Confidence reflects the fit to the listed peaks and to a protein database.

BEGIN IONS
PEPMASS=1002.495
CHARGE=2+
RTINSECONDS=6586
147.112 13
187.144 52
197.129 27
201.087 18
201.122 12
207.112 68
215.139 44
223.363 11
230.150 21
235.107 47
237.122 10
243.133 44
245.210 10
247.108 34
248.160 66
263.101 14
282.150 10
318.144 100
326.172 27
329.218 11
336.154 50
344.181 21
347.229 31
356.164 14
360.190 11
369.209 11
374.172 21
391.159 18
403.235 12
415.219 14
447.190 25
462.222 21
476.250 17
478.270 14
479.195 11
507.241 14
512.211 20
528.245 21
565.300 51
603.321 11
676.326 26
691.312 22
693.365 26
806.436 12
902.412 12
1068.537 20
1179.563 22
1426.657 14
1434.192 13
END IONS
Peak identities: 147.112 is y1 | 187.144 is int TL-CO | 197.129 is int TL-H2O | 201.122 is int VT | 207.112 is a2 | 215.139 is int TL | 230.150 is y2-H2O | 235.107 is b2 | 243.133 is int LE | 248.160 is y2 | 263.101 is int DF | 318.144 is b3-H2O | 326.172 is int TLE-H2O | 329.218 is y3-H2O | 336.154 is b3 | 344.181 is int TLE | 347.229 is y3 | 356.164 is int LEM-H2O | 374.172 is int LEM | 391.159 is int QDF | 476.250 is int FIQS | 478.270 is y4 | 507.241 is int YTLE | 565.300 is y5 | 676.326 is y6-NH3 | 691.312 is b6-H2O | 693.365 is y6 | 806.436 is y7 | 1068.537 is y9 | 1179.563 is y10-NH3
Peptide candidates:
1. AYTLEMVQDFIQSMVTK - 99%
Theoretical neutral mass: 2002.9744 Da; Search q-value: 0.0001; Protein: ATP-dependent helicase/nuclease subunit A (addA, A0A0B6APM8); Order not shown by the fragments: A1-Y2, L4-Q8, D9-F10

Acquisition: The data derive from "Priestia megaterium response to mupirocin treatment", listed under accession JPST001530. Taxon: Priestia megaterium NBRC 15308 = ATCC 14581. Sample conditions: strain: NBRC 15308 (ATCC 14581). The digest was prepared with trypsin. Mass spectrometer used: Q Exactive.